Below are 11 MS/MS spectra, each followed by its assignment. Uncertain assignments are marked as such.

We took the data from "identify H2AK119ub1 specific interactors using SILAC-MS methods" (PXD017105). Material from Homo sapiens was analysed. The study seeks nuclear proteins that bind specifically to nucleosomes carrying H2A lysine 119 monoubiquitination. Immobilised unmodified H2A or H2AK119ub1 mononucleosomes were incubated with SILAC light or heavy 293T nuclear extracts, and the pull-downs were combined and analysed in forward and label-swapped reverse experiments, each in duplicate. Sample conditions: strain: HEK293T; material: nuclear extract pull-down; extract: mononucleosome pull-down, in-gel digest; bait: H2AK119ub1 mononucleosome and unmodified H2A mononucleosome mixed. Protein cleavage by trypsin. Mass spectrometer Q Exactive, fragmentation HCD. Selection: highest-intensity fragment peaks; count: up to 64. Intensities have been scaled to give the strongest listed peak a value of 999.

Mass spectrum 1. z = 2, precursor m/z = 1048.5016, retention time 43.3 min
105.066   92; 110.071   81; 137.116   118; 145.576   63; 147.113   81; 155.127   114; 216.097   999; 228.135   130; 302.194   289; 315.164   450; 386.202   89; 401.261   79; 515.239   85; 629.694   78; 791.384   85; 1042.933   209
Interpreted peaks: {"155.127": "y1 +K[Label:13C(6)15N(2)]", "302.194": "y2 +F", "401.261": "y3 +V", "791.384": "y13²⁺", "216.097": "b2 +SQ", "315.164": "b3 +V", "386.202": "b4 +A", "515.239": "b5 +E", "137.116": "y1-H2O", "228.135": "QV internal"}
Hits:
- SQVAELNDDDK[Label:13C(6)15N(2)]DDEIVFK[Label:13C(6)15N(2)] (prob. 90%)
Mods: a heavy SILAC label on K11 and a heavy SILAC label on K18

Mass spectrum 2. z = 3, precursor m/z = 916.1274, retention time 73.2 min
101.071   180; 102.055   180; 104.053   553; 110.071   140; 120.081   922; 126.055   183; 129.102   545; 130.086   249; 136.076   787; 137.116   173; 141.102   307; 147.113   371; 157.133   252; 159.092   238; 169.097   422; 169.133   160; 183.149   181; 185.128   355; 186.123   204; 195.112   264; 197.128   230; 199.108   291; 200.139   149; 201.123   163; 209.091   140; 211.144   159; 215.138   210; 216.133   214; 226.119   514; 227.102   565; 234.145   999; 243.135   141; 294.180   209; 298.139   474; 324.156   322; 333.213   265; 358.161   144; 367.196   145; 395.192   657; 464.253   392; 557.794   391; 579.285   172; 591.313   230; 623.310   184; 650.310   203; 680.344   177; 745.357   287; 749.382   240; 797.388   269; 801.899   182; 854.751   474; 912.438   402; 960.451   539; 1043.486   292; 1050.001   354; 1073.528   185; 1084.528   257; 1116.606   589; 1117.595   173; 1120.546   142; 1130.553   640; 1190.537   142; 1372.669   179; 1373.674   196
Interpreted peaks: {"147.113": "y1 +K", "234.145": "y2 +S", "333.213": "y3 +V", "464.253": "y4 +M", "579.285": "y5 +D", "650.310": "y6 +A", "797.388": "y7 +F", "960.451": "y8 +Y", "1073.528": "y9 +I", "1130.553": "y10 +G", "1372.669": "y12 +GK[Carbamidomethyl]", "854.751": "y23³⁺", "185.128": "b2 +IA", "1084.528": "b20²⁺", "129.102": "y1-H2O", "130.086": "y1-NH3", "216.133": "y2-H2O", "157.133": "a2", "1373.674": "precursor²⁺", "298.139": "PEA internal", "324.156": "PPE internal", "395.192": "APPE internal", "591.313": "PPEAPV internal", "102.055": "immonium E", "104.053": "immonium M", "120.081": "immonium F", "136.076": "immonium Y"}
Hits:
- IAPPEAPVTGYMFGK[Carbamidomethyl]GIYFADMVSK (prob. 55%)
- IAPPEAPVTGYM[Carbamidomethyl]FGKGIYFADMVSK (prob. 10%)
These differ only in where the modification sits.

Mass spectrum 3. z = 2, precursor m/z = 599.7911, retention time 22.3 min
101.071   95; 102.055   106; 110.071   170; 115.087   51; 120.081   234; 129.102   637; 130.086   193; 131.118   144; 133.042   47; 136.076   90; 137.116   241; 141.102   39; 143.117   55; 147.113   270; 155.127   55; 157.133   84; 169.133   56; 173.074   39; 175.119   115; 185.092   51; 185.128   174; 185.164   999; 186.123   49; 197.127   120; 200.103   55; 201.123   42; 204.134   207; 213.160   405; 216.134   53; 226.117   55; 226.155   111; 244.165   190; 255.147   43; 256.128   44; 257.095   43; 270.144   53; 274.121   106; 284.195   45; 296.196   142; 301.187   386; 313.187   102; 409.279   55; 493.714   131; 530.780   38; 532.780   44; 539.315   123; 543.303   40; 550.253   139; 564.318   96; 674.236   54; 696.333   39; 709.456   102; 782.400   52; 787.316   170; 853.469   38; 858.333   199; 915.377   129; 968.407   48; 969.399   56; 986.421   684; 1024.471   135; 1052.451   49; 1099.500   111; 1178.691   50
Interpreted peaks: {"147.113": "y1 +K", "674.236": "y5", "787.316": "y6 +L", "915.377": "y7 +Q", "986.421": "y8 +A", "493.714": "y8²⁺", "1099.500": "y9 +I", "550.253": "y9²⁺", "213.160": "b2 +VI", "284.195": "b3 +A", "1052.451": "b9", "129.102": "y1-H2O", "130.086": "y1-NH3", "968.407": "y8-H2O", "969.399": "y8-NH3", "185.164": "a2", "1024.471": "a9", "313.187": "IAQ internal", "101.071": "immonium Q", "102.055": "immonium E", "133.042": "immonium C(cam)"}
Hits:
- VIAQLSEC[Carbamidomethyl]EK + a sodium ion in place of a proton (+21.982 Da) (site open) (prob. 90%)

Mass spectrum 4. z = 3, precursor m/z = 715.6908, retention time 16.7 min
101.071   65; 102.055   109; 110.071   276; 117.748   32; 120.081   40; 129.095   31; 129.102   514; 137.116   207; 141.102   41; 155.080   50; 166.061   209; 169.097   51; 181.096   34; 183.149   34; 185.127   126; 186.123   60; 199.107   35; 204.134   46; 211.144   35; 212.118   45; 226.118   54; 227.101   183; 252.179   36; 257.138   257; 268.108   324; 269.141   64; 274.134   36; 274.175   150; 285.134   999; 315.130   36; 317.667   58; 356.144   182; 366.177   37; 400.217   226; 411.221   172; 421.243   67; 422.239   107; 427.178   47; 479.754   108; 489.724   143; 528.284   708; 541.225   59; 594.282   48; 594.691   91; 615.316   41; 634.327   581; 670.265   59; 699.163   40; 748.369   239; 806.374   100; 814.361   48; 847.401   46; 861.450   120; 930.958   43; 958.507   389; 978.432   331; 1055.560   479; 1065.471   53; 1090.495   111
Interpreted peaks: {"185.127": "y1 +R[Label:13C(6)15N(4)]", "400.217": "y4 +GSA", "269.141": "y5²⁺ +H", "634.327": "y6 +P", "317.667": "y6²⁺", "748.369": "y7 +N", "861.450": "y8 +L", "958.507": "y9 +P", "479.754": "y9²⁺", "1055.560": "y10 +P", "528.284": "y10²⁺", "930.958": "y17²⁺", "285.134": "b2 +FH", "421.243": "b3 +K[Label:13C(6)15N(2)]", "1090.495": "b9", "594.282": "b10²⁺ +P", "366.177": "y7-NH3²⁺", "257.138": "a2", "183.149": "PL-CO internal", "199.107": "PE-CO internal", "211.144": "PL internal", "227.101": "PE internal", "274.175": "HK[Label:13C(6)15N(2)] internal", "315.130": "EAN internal", "356.144": "PEE internal", "422.239": "PPLN internal", "427.178": "PEEA internal", "541.225": "PEEAN internal", "670.265": "PEEANE internal", "102.055": "immonium E", "110.071": "immonium H", "120.081": "immonium F"}
Hits:
- FHK[Label:13C(6)15N(2)]PEEANEPPLNPHGSAR[Label:13C(6)15N(4)] (prob. 99%)
Mods: a heavy SILAC label on K3 and a heavy SILAC label on R19

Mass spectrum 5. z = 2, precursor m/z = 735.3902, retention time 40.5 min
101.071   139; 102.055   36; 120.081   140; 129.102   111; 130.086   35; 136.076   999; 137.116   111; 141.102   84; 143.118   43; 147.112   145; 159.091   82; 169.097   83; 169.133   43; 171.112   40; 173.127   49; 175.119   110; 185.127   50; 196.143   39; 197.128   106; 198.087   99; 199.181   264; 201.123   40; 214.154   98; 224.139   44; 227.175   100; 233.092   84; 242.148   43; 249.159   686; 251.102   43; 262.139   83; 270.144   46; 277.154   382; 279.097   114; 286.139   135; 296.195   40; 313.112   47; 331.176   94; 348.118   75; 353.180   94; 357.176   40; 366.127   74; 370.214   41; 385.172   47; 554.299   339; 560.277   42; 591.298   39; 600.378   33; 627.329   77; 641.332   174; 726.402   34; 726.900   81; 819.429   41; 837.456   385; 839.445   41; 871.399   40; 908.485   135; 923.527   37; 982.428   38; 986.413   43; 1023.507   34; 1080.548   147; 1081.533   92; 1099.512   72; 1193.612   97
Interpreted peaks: {"370.214": "y3 +SQK[Label:13C(6)15N(2)]", "554.299": "y5 +PS", "641.332": "y6 +S", "837.456": "y8 +PV", "908.485": "y9 +A", "1023.507": "y10 +D", "1080.548": "y11 +G", "1193.612": "y12 +L", "277.154": "b2 +YL", "137.116": "y1-H2O", "819.429": "y8-H2O", "249.159": "a2", "141.102": "AP-CO internal", "143.118": "LG-CO internal", "169.097": "AP internal", "169.133": "PV-CO internal", "171.112": "LG internal", "197.128": "PV internal", "199.181": "LL-CO internal", "227.175": "LL internal", "286.139": "LGD internal", "357.176": "LGDA internal", "101.071": "immonium Q", "136.076": "immonium Y"}
Hits:
- YLLGDAPVSPSSQK[Label:13C(6)15N(2)] (prob. 99%)
Mods: a heavy SILAC label on K14

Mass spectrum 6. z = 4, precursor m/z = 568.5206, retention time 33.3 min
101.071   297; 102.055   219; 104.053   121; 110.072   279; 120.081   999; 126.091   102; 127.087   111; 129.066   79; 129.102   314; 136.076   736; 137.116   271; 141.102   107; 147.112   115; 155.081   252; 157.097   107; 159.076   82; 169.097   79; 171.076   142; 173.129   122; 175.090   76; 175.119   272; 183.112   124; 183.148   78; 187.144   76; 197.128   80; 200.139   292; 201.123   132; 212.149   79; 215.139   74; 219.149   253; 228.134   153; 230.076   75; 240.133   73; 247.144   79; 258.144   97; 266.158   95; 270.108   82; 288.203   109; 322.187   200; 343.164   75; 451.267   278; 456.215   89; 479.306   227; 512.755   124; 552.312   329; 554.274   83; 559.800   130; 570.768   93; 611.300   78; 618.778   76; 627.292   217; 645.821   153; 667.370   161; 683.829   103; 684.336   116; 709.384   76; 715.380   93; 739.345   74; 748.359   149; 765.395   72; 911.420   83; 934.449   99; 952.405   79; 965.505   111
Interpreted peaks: {"175.119": "y1 +R", "611.300": "y4 +NH[Carbamidomethyl]Q", "748.359": "y5 +H", "911.420": "y6 +Y", "456.215": "y6²⁺", "512.755": "y7²⁺ +L", "627.292": "y9²⁺ +ND", "683.829": "y10²⁺ +L", "247.144": "b2 +VF", "618.778": "y9-NH3²⁺", "739.345": "y11-NH3²⁺", "219.149": "a2", "343.164": "LND internal", "101.071": "immonium Q", "102.055": "immonium E", "110.072": "immonium H", "120.081": "immonium F", "136.076": "immonium Y", "684.336": "y10²⁺+i"}
Hits:
- VFQGTDEQLNDLYHNH[Carbamidomethyl]QR (prob. 25%)
- VFQGTDEQLNDLYH[Carbamidomethyl]NHQR (prob. 10%)
These differ only in where the modification sits.

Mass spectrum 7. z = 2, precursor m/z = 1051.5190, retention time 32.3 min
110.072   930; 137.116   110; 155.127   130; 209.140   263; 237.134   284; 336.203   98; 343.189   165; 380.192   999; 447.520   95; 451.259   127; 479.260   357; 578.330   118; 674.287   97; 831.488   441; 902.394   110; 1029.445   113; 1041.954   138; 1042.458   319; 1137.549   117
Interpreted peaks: {"155.127": "y1 +K[Label:13C(6)15N(2)]", "343.189": "y3 +GM", "674.287": "y6 +SED", "902.394": "y8 +DI", "380.192": "b3 +LEH", "479.260": "b4 +V", "578.330": "b5 +V", "137.116": "y1-H2O", "209.140": "HV-CO internal", "237.134": "HV internal", "336.203": "HVV internal", "110.072": "immonium H"}
Hits:
- LEHVVEEEK[Label:13C(6)15N(2)]VDISEDGMK[Label:13C(6)15N(2)] (prob. 90%)
Mods: a heavy SILAC label on K9 and a heavy SILAC label on K18

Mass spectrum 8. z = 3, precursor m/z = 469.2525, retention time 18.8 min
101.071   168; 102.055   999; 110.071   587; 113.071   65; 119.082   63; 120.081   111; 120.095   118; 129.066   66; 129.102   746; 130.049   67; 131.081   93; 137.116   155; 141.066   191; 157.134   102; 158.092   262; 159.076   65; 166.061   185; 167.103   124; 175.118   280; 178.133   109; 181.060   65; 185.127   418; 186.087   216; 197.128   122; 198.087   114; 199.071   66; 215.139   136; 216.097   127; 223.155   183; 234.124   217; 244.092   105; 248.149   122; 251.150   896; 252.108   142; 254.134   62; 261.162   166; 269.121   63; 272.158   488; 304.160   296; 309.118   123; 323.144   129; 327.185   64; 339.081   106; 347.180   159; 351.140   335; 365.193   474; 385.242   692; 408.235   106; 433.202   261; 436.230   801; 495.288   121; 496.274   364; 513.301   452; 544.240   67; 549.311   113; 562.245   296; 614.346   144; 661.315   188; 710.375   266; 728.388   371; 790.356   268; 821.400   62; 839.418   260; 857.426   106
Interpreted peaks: {"185.127": "y1 +R[Label:13C(6)15N(4)]", "272.158": "y2 +S", "385.242": "y3 +L", "513.301": "y4 +Q", "614.346": "y5 +T", "728.388": "y7 +GG", "857.426": "y8 +E", "251.150": "b2 +LH", "365.193": "b3 +N", "436.230": "b4 +A", "549.311": "b5 +I", "495.288": "y4-H2O", "496.274": "y4-NH3", "248.149": "y4-H2O²⁺", "327.185": "y6-H2O²⁺", "710.375": "y7-H2O", "839.418": "y8-H2O", "347.180": "b3-H2O", "223.155": "a2", "408.235": "a4", "131.081": "GT-CO internal", "141.066": "GT-H2O internal", "158.092": "NA-CO internal", "159.076": "GT internal", "186.087": "NA internal", "198.087": "GGT-H2O internal", "216.097": "GGT internal", "244.092": "EGG internal", "252.108": "HN internal", "323.144": "HNA internal", "101.071": "immonium Q", "102.055": "immonium E", "110.071": "immonium H"}
Hits:
- LHNAIEGGTQLSR[Label:13C(6)15N(4)] (prob. 99%)
Mods: a heavy SILAC label on R13

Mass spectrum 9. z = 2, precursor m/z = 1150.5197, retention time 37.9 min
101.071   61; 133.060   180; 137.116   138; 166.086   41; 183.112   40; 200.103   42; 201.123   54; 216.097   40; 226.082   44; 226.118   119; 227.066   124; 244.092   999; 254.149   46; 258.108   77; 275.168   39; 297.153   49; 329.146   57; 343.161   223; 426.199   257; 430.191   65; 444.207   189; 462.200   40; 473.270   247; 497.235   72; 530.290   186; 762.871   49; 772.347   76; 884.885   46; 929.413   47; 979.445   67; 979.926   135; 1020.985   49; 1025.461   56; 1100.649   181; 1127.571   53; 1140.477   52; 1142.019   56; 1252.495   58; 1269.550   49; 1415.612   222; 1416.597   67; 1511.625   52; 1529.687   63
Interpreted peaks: nothing assigned
Hits: unassigned

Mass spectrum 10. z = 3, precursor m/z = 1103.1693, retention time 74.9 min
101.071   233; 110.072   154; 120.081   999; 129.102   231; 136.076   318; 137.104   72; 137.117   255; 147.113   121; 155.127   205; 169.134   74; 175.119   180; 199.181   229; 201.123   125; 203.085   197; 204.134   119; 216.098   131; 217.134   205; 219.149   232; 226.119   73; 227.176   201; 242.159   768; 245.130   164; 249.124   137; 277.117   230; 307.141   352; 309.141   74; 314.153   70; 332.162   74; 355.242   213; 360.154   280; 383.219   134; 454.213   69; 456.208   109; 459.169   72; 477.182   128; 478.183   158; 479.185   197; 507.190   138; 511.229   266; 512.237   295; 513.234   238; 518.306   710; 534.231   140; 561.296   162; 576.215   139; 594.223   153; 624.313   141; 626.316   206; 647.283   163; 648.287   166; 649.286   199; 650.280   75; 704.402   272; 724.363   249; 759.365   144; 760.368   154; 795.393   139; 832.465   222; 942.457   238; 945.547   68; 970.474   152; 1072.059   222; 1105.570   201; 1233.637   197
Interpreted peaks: {"155.127": "y1 +K[Label:13C(6)15N(2)]", "242.159": "y2 +S", "355.242": "y3 +I", "518.306": "y4 +Y", "704.402": "y6 +SV", "832.465": "y7 +Q", "945.547": "y8 +I", "1105.570": "y9 +C[Carbamidomethyl]", "1233.637": "y10 +Q", "970.474": "y16²⁺", "203.085": "b2 +AM", "137.117": "y1-H2O", "360.154": "PFD internal", "507.190": "PFDM[Oxidation] internal", "594.223": "PFDM[Oxidation]S internal", "101.071": "immonium Q", "120.081": "immonium F", "136.076": "immonium Y"}
Hits:
- AMFESQSEDELTPFDM[Oxidation]SIQC[Carbamidomethyl]IQSVYISK[Label:13C(6)15N(2)] (prob. 85%)
Mods: oxidation on M16, carbamidomethylation on C20 and a heavy SILAC label on K28

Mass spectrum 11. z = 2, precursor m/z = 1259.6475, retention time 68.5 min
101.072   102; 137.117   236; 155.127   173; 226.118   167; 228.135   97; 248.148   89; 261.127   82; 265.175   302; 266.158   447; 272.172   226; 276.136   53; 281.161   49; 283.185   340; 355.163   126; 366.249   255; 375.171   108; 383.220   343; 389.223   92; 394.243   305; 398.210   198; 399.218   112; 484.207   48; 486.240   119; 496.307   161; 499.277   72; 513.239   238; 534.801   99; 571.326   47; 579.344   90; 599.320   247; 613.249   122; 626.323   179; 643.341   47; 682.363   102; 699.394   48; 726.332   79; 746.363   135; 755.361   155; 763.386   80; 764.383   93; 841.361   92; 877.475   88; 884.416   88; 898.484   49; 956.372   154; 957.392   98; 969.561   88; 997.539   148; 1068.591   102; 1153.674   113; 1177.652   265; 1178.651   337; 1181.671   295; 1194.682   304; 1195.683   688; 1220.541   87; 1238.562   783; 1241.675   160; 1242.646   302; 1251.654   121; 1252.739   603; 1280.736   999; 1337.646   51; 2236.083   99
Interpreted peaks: {"155.127": "y1 +K[Label:13C(6)15N(2)]", "283.185": "y2 +Q", "398.210": "y3 +D", "513.239": "y4 +D", "626.323": "y5 +L", "755.361": "y6 +E", "884.416": "y7 +E", "1238.562": "y10 +PQE", "1337.646": "y11 +V", "281.161": "b2 +R[Label:13C(6)15N(4)]N", "394.243": "b3 +I", "898.484": "b7", "997.539": "b8 +V", "1068.591": "b9 +A", "1181.671": "b10 +L", "1280.736": "b11 +V", "2236.083": "b19", "137.117": "y1-H2O", "265.175": "y2-H2O", "266.158": "y2-NH3", "1220.541": "y10-H2O", "571.326": "b5-NH3", "366.249": "a3", "1153.674": "a10", "1252.739": "a11", "226.118": "PQ internal", "228.135": "NI internal", "355.163": "PQE internal", "484.207": "PQEE internal", "613.249": "PQEEE internal", "726.332": "PQEEEL internal", "101.072": "immonium Q"}
Hits:
- R[Label:13C(6)15N(4)]NIPPYFVALVPQEEELDDQK[Label:13C(6)15N(2)] (prob. 99%)
Mods: a heavy SILAC label on R1 and a heavy SILAC label on K21